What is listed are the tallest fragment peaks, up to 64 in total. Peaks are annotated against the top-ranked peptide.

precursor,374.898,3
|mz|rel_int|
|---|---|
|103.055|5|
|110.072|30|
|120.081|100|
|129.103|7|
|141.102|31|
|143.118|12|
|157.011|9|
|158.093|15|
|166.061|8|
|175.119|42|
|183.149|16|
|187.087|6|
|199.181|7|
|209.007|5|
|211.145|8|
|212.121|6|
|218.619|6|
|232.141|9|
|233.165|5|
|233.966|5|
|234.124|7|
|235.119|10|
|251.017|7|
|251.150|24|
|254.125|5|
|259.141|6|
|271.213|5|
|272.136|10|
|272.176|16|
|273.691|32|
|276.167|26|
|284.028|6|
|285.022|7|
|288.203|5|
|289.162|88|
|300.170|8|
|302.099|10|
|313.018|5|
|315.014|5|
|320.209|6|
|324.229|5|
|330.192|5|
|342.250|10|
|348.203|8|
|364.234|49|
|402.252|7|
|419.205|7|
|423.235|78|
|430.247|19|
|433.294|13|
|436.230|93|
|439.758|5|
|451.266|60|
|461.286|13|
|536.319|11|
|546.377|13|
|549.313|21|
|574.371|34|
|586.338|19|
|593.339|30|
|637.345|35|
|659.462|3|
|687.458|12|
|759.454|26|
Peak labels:
* 110.072 = imm(H)
* 120.081 = imm(F)
* 158.093 = y1-NH3
* 175.119 = y1
* 183.149 = int. PI-CO
* 199.181 = a2
* 211.145 = int. PI
* 218.619 = y4(2+)
* 232.141 = y2
* 235.119 = int. HP
* 251.150 = int. LH
* 272.136 = y3-NH3
* 289.162 = y3
* 324.229 = int. PIL
* 348.203 = int. LHP
* 364.234 = b3
* 419.205 = y4-NH3
* 433.294 = a4
* 436.230 = y4
* 461.286 = b4
* 546.377 = a5
* 549.313 = y5
* 574.371 = b5
* 659.462 = a6
* 687.458 = b6
* 759.454 = y7
Peptide: LLHPILFGGR
Certainty: 98%
Chemical formula: C54H87N15O11; Calculated mass: 1121.6709 Da; Bond coverage: 7 of 9; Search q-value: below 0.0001; Order not shown by the fragments: L1-H3
Probable second peptide in the scan: KIGMVGLFTR [z=3] - y2 276.167, y3 423.235, b4 430.247, y4 536.319, b6 586.338, y5 593.339

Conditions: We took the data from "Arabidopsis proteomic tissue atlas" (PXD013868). The biological material was derived from Arabidopsis thaliana. Recorded for this sample: strain: Columbia-0; genotype: wild type. Enzymatic digestion was performed using trypsin. Fragmentation by HCD; spectra measured on Q Exactive HF.